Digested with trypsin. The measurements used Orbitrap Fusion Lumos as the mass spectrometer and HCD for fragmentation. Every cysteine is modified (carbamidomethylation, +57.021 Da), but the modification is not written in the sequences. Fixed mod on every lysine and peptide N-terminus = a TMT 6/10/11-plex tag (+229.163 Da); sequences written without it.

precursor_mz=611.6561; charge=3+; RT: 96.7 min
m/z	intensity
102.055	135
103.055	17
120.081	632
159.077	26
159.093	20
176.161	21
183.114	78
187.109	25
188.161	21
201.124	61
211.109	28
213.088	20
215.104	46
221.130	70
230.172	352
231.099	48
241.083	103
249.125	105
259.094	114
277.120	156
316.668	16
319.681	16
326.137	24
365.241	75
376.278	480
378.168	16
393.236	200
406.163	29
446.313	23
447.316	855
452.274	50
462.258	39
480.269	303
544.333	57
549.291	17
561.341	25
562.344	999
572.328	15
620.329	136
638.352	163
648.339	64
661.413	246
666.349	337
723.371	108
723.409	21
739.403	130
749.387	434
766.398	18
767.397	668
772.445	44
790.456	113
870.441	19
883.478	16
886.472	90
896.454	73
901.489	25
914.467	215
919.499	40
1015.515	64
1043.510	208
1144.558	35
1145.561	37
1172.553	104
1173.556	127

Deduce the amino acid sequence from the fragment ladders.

The precursor's neutral mass is 1831.946 Da, given m/z 611.6561 and charge 3+.

y series, C-terminal end first, starting from the mass of water plus a proton (19.018):
y1 376.278: +357.260 = K(+229.16)
y2 447.316: +71.038 = A
y3 562.344: +115.028 = D
y4 661.413: +99.069 = V
y5 790.456: +129.043 = E
y6 919.499: +129.043 = E
From the end of the y ladder to the whole peptide (MH+): 913.45 = a gap that this step does not resolve

b series (read from the N-terminus; start 1.007, a proton):
b1 393.236: +392.229 = Y with the terminal +229.16
b2 480.269: +87.033 = S
b3 666.349: +186.080 = W
b4 767.397: +101.048 = T
b5 914.467: +147.070 = F
b6 1043.510: +129.043 = E
b7 1172.553: +129.043 = E

Record: peptide YSWTFEEVDAK, matched; mass 1831.940 Da, calculated.

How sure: very strong, 99%
Annotation: 102.055 -> immonium E | 120.081 -> immonium F | 159.093 -> immonium W | 187.109 -> int VD-CO | 215.104 -> int VD | 221.130 -> int TF-CO | 230.172 -> tag ion | 231.099 -> int EE-CO | 241.083 -> int EE-H2O | 249.125 -> int TF | 259.094 -> int EE | 277.120 -> int FE | 365.241 -> a1 | 376.278 -> y1 | 378.168 -> int TFE | 393.236 -> b1 | 406.163 -> int FEE | 447.316 -> y2 | 452.274 -> a2 | 462.258 -> b2-H2O | 480.269 -> b2 | 544.333 -> y3-H2O | 562.344 -> y3 | 638.352 -> a3 | 648.339 -> b3-H2O | 661.413 -> y4 | 666.349 -> b3 | 739.403 -> a4 | 749.387 -> b4-H2O | 767.397 -> b4 | 772.445 -> y5-H2O | 790.456 -> y5 | 886.472 -> a5 | 896.454 -> b5-H2O | 901.489 -> y6-H2O | 914.467 -> b5 | 919.499 -> y6 | 1015.515 -> a6 | 1043.510 -> b6 | 1144.558 -> a7 | 1145.561 -> a7 iso1 | 1172.553 -> b7 | 1173.556 -> b7 iso1